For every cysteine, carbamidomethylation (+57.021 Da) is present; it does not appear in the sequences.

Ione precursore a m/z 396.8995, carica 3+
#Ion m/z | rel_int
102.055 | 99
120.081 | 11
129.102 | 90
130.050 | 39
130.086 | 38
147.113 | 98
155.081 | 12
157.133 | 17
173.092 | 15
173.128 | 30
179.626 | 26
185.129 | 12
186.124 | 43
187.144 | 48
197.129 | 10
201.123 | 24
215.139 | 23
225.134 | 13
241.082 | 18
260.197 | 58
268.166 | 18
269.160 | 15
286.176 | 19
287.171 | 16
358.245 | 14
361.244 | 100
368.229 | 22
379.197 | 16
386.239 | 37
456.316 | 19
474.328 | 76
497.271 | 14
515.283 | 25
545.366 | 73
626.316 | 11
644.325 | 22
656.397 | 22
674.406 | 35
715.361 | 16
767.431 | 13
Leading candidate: GKTVEEALTIK - high, 99%
Chemical formula: C52H93N13O18
Calculated monoisotopic mass: 1187.6762 Da
Precursor mass error: +0.4 ppm
Bond coverage: 9 of 10
Protein's organism: Homo sapiens
Order taken from the database: G1-K2
Matched peaks:
m/z 102.055: immonium E
m/z 129.102: y1-H2O
m/z 130.086: y1-NH3
m/z 147.113: y1
m/z 157.133: int. AL-CO
m/z 173.128: int. TV-CO
m/z 185.129: int. AL
m/z 186.124: b2
m/z 187.144: int. LT-CO
m/z 197.129: int. LT-H2O
m/z 201.123: int. TV
m/z 215.139: int. LT
m/z 260.197: y2
m/z 268.166: int. ALT-H2O
m/z 269.160: b3-H2O
m/z 286.176: int. ALT
m/z 287.171: b3
m/z 358.245: a4
m/z 361.244: y3
m/z 368.229: b4-H2O
m/z 386.239: b4
m/z 456.316: y4-H2O
m/z 474.328: y4
m/z 497.271: b5-H2O
m/z 515.283: b5
m/z 545.366: y5
m/z 626.316: b6-H2O
m/z 644.325: b6
m/z 656.397: y6-H2O
m/z 674.406: y6
m/z 715.361: b7

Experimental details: The sample was taken from Homo sapiens. The sample: material: right atrium biopsy; clinical group: mitral valve regurgitation; fraction: 7. Protease for the digest: trypsin. Fragmentation was carried out by HCD, with Q Exactive as the instrument.